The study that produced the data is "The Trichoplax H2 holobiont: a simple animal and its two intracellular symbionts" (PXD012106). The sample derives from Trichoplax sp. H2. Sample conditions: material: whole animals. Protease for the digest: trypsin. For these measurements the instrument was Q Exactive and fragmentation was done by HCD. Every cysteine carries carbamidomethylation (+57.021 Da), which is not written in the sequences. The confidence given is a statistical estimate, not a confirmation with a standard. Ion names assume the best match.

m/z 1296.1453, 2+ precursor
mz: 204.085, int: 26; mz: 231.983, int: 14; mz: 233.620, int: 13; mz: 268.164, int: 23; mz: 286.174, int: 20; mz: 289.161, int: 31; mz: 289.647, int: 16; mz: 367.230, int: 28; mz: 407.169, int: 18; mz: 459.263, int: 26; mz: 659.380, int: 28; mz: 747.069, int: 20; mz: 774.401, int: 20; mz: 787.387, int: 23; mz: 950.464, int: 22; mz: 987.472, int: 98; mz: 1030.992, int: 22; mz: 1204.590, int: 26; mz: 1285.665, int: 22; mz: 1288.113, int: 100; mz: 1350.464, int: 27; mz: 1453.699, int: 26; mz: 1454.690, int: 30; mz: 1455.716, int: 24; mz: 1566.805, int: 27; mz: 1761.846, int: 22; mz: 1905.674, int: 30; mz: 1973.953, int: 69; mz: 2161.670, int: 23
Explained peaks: [(289.16, "y2 +NR"), (459.26, "y4 +AV"), (787.39, "y7 +AQE"), (950.46, "y8 +Y"), (1453.70, "y12"), (1566.81, "y13 +L"), (286.17, "b3 +AIT"), (1285.67, "b12"), (268.16, "b3-H2O"), (367.23, "b4-H2O"), (1454.69, "y12 13C")]
Peptide: AITVFSPDGHLFQVEYAQEAVNR
Chance of being right: 90%
Alternatives: none
Bonds covered: 8 of 22
Source protein: Proteasome subunit alpha type (TRIADDRAFT_38177, B3S6N2)
Observed mass: 2590.276 Da